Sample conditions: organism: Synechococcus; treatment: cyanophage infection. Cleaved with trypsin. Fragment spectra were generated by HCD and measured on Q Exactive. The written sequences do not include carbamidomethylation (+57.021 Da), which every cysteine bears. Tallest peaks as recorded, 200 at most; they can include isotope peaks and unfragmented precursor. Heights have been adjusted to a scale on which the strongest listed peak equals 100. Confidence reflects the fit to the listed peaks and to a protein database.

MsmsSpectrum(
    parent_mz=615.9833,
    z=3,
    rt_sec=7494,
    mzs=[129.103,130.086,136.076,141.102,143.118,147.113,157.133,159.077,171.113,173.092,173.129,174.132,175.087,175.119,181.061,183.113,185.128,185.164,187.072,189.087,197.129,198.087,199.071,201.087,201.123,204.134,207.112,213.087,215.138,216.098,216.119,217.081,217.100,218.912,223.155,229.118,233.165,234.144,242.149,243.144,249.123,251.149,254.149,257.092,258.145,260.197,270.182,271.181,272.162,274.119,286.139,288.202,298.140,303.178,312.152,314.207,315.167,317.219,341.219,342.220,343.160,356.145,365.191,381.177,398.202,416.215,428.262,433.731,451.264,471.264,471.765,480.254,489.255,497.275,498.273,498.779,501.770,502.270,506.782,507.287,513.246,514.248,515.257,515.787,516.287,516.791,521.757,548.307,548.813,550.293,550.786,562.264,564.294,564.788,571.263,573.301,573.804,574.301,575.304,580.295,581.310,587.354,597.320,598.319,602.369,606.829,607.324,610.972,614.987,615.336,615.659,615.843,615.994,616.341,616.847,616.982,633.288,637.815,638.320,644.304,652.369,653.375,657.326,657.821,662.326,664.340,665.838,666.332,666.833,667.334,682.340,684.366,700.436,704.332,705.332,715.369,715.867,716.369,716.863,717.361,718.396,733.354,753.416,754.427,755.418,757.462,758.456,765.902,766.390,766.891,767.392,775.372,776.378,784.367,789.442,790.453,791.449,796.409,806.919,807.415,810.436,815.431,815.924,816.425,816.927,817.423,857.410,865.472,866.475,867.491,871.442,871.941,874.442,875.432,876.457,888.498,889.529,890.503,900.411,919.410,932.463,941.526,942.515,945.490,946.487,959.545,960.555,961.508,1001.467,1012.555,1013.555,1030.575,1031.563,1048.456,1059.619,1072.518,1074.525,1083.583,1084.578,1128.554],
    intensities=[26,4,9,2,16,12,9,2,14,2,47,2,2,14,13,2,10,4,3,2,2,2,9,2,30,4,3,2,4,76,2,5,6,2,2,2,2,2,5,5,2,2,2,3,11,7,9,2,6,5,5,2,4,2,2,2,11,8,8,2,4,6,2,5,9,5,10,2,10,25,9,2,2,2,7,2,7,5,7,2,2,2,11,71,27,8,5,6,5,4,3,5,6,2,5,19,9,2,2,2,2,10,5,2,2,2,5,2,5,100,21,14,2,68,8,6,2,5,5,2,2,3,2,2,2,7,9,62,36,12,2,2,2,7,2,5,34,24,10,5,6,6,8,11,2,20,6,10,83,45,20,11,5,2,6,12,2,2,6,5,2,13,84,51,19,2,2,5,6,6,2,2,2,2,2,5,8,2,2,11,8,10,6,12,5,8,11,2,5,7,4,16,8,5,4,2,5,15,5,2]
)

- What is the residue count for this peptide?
  Number of residues: 17.

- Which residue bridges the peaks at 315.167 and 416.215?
  The interval measures 101.048 and matches threonine (T), residue mass 101.048.

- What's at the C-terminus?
  Arginine, symbol R.

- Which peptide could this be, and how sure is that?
  #1 SQVTVGEN(+0.98)EGIESALRR 99%

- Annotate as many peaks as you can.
  175.119 y(1)+, 602.369 y(5)+, 451.264 y(8)++, 515.787 y(9)++, 573.301 y(10)++, 637.815 y(11)++, 666.332 y(12)++, 715.867 y(13)++, 766.390 y(14)++, 815.924 y(15)++, 216.098 b(2)+, 315.167 b(3)+, 416.215 b(4)+, 1012.555 y(9)-H2O+, 506.782 y(9)-H2O++, 564.294 y(10)-H2O++, 564.788 y(10)-NH3++, 657.326 y(12)-H2O++, 806.919 y(15)-H2O++, 871.442 y(16)-NH3++, 198.087 b(2)-H2O+, 199.071 b(2)-NH3+, 298.140 b(3)-NH3+, 398.202 b(4)-H2O+, 497.275 b(5)-H2O+, 143.118 int. GI-CO, 157.133 int. AL-CO, 159.077 int. SA, 171.113 int. GI, 173.129 int. VT-CO, 183.113 int. VT-H2O, 185.128 int. AL, 187.072 int. GE, 189.087 int. ES-CO, 201.123 int. VT, 217.081 int. ES, 254.149 int. SAL-H2O, 258.145 int. TVG, 272.162 int. SAL, 286.139 int. VGE, 428.262 int. SALR, 174.132 int. VT-CO isotope, 217.100 b(2)+ isotope, 507.287 y(9)-H2O++ isotope, 516.287 y(9)++ isotope, 516.791 y(9)++ 2nd isotope, 573.804 y(10)++ isotope, 574.301 y(10)++ 2nd isotope, 638.320 y(11)++ isotope, 657.821 y(12)-H2O++ isotope, 666.833 y(12)++ isotope, 667.334 y(12)++ 2nd isotope, 716.369 y(13)++ isotope, 766.891 y(14)++ isotope, 767.392 y(14)++ 2nd isotope, 807.415 y(15)-H2O++ isotope, 816.425 y(15)++ isotope, 816.927 y(15)++ 2nd isotope, 817.423 y(15)++ 3rd isotope, 871.941 y(16)-NH3++ isotope, 1013.555 y(9)-H2O+ isotope